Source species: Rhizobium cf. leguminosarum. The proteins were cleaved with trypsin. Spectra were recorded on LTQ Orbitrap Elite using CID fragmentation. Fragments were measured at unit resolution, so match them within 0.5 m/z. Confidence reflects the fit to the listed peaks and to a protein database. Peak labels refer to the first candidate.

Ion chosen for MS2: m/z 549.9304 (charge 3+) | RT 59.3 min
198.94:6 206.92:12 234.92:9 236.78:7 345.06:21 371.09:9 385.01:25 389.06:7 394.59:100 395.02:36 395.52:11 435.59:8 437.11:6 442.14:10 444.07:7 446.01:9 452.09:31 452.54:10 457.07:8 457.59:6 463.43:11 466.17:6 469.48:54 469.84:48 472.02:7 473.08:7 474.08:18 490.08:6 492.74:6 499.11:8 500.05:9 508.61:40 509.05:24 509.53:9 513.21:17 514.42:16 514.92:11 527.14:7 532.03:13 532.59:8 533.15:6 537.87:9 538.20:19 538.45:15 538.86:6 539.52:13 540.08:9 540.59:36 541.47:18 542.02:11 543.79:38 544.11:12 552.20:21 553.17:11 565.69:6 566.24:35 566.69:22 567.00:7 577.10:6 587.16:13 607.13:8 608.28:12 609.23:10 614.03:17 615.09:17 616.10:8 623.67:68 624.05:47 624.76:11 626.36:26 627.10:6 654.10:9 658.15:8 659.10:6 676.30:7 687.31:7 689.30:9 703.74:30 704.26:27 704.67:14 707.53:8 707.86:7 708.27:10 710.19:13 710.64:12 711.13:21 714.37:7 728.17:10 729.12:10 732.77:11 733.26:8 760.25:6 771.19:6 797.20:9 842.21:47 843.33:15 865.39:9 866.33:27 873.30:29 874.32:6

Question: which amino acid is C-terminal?
Arginine, i.e. R.

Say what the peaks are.
394.59 y6 2+
452.09 y7 2+
469.84 y11 3+
508.61 y8 2+
544.11 parent-H2O 3+
552.20 y4
566.24 y9 2+
623.67 y10 2+
689.30 y5
703.74 y11 2+

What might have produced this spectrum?
QLC[Carbamidomethyl]DDLDVHYLTR
ID confidence: 99%
Alternative assignments: none close

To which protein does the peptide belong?
Cellulose synthase catalytic subunit [UDP-forming] (A4A59_11350, A0A154ING9, Rhizobium leguminosarum), residues 195 to 207 (not unique: other genes encoding it, 5).

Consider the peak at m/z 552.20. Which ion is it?
m/z 552.20, ion y4, the last 4 residues (YLTR), charge 1+.

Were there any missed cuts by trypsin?
No site was missed.